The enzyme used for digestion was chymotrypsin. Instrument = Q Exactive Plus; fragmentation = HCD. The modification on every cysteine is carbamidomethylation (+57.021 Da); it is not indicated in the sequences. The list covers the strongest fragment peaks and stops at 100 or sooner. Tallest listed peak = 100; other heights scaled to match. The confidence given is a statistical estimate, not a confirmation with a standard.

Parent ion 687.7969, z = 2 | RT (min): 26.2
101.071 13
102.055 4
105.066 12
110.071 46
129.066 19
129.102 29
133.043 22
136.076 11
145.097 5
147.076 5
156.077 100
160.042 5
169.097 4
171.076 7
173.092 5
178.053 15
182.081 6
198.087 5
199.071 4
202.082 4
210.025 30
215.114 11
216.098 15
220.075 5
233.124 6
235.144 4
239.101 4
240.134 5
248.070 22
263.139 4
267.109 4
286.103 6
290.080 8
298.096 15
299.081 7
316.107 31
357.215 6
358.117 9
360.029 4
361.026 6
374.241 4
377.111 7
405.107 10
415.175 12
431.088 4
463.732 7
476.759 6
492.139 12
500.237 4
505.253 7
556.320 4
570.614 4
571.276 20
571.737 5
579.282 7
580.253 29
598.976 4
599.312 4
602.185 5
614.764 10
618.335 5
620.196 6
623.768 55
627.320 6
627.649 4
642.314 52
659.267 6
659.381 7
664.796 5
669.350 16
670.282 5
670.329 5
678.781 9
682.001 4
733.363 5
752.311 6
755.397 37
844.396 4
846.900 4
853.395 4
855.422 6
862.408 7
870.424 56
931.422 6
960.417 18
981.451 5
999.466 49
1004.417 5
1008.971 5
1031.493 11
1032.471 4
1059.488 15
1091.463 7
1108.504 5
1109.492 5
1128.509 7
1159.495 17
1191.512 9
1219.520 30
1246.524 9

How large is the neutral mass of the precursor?
Evaluating 2 × (m/z − 1.00728) gives 1373.579 Da.

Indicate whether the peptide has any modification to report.
The answer is no.

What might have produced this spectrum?
GASCEDIARVCH
Chance of being right: 99%
Other contenders: none

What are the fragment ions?
156.077 [y(1)] | 316.107 [y(2)] | 415.175 [y(3)] | 571.276 [y(4)] | 642.314 [y(5)] | 755.397 [y(6)] | 870.424 [y(7)] | 999.466 [y(8)] | 500.237 [y(8)²⁺] | 1159.495 [y(9)] | 580.253 [y(9)²⁺] | 1246.524 [y(10)] | 623.768 [y(10)²⁺] | 129.066 [b(2)] | 216.098 [b(3)] | 620.196 [b(6)] | 960.417 [b(9)] | 1059.488 [b(10)] | 1219.520 [b(11)] | 298.096 [y(2)-H2O] | 853.395 [y(7)-NH3] | 981.451 [y(8)-H2O] | 571.737 [y(9)-NH3²⁺] | 614.764 [y(10)-H2O²⁺] | 198.087 [b(3)-H2O] | 358.117 [b(4)-H2O] | 602.185 [b(6)-H2O] | 101.071 [a(2)] | 1031.493 [a(10)] | 220.075 [SC-CO internal] | 248.070 [SC internal] | 290.080 [CE internal] | 377.111 [SCE internal] | 405.107 [CED internal] | 492.139 [SCED internal] | 102.055 [immonium E] | 110.071 [immonium H] | 133.043 [immonium C(cam)]

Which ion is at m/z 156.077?
The m/z 156.077 peak is y(1), meaning the last residue (H), charge 1+.

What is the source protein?
Dihydrolipoyl dehydrogenase, mitochondrial (DLD, P09622), residues 474 to 485.

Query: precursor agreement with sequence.
Since the calculated m/z is 687.7981, the error works out to -1.7 ppm.

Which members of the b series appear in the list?
b2, b3, b6, b9, b10 and b11.